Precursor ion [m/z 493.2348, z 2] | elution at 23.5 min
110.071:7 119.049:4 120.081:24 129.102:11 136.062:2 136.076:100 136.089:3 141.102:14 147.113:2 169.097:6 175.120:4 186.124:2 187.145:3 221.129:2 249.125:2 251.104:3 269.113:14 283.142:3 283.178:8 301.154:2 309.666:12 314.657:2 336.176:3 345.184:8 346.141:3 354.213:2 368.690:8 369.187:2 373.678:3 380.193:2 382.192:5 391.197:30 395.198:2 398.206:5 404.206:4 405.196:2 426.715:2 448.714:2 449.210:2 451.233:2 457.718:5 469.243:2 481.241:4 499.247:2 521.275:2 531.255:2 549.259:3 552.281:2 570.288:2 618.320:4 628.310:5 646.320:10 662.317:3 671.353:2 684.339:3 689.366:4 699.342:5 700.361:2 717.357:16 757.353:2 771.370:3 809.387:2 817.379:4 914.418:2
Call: APGKDTFYS [99%]
Mods: none
Formula: C45H64N10O15
Calculated monoisotopic mass: 984.4553 Da
Error: -0.2 ppm
Share of listed intensity explained: 59%
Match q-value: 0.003
Measured neutral mass: 984.455 Da
Termini: one end was not made by the enzyme
Fragment assignments: 120.081 -> imm(F) | 136.076 -> imm(Y) | 141.102 -> a2 | 169.097 -> b2 | 186.124 -> int. GK | 221.129 -> int. TF-CO | 249.125 -> int. TF | 251.104 -> y2-H2O | 269.113 -> y2 | 283.178 -> int. PGK | 354.213 -> b4 | 398.206 -> int. PGKD | 448.714 -> y8-H2O++ | 449.210 -> y8-NH3++ | 451.233 -> b5-H2O | 457.718 -> y8++ | 469.243 -> b5 | 552.281 -> b6-H2O | 570.288 -> b6 | 646.320 -> int. PGKDTF | 689.366 -> a7 | 699.342 -> b7-H2O | 717.357 -> b7 | 817.379 -> y7 | 914.418 -> y8

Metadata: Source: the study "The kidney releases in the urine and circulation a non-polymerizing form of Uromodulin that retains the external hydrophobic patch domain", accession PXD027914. The sample was sourced from Homo sapiens. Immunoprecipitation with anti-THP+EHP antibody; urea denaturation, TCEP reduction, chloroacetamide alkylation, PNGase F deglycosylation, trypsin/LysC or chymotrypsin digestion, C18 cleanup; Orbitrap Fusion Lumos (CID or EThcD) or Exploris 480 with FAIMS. Sample details: material: urine; method: Orbitrap Exploris 480, FAIMS 3 compensation voltages, 180 min gradient. Proteolysis: trypsin. MS/MS fragmentation: HCD.